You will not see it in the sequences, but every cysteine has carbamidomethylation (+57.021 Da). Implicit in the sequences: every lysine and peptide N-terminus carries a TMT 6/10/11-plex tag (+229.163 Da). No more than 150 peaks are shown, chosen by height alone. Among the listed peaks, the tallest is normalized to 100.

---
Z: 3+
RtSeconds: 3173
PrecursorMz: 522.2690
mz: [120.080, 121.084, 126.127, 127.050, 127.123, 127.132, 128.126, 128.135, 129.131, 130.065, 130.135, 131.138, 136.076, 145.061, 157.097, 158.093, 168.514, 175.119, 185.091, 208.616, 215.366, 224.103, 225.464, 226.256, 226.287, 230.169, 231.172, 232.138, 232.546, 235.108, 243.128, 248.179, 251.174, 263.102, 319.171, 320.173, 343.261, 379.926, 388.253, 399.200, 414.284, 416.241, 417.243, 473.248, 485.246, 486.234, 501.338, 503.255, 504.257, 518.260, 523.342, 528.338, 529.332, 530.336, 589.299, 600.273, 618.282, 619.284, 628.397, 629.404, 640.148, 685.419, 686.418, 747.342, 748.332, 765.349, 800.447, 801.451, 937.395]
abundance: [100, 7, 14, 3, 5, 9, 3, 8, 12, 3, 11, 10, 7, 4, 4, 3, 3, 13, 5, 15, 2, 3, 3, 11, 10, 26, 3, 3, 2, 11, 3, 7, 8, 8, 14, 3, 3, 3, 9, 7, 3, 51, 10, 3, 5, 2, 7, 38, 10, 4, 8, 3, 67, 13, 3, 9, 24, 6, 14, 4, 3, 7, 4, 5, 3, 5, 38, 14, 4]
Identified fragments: imm. F (120.080), b2 (529.332), y5 (503.255), b5 (800.447), whole tag (230.169), y6 (618.282), y4++ (208.616), b3 (628.397), reporter ion (126.127), b5 isotope (801.451), y3 (319.171), b2 isotope (530.336), y1 (175.119), reporter ion (129.131), int. DF-CO (235.108), reporter ion (130.135), y5 isotope (504.257), reporter ion (131.138), y6-H2O (600.273), a1 (388.253), reporter ion (127.132), int. DF (263.102), reporter ion (128.135), b4 (685.419), y4-NH3 (399.200), imm. F isotope (121.084), a2 (501.338), y6 isotope (619.284), int. SP (185.091), y7 (765.349), reporter ion (127.123), y7-H2O (747.342), y5-H2O (485.246), int. VG (157.097), b4 isotope (686.418), int. SG (145.061), y9 (937.395), b3 isotope (629.404), y5-H2O++ (243.128), whole tag isotope (231.172), y2 (232.138), y3 isotope (320.173), int. SG-H2O (127.050), y1-NH3 (158.093), reporter ion (128.126)
ID: WIVGDFDSPSGR
How sure: firm, 99%
Mods: only the fixed ones; Chemical formula: C68[13C]4H106N17[15N]O21; Precursor mass error: -2.1 ppm; Share of listed intensity explained: 79%; Protein match: UDP-glucose:glycoprotein glucosyltransferase 1 (UGGT1, Q9NYU2); Residues: 764-775; Protein's organism: Homo sapiens; Precursor neutral mass: 1563.785 Da; Cleavage: one end was not made by the enzyme; Residues whose order the peaks leave open: W1-I2

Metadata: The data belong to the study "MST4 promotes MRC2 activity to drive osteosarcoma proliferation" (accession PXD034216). This sample is of Homo sapiens origin. Experimental condition: strain: SaOS-2; material: osteosarcoma cells; tmt mix: MST4 overexpression and empty vector control, three replicates each. Proteins were proteolysed with trypsin. Fragmentation by HCD; spectra measured on Orbitrap Fusion.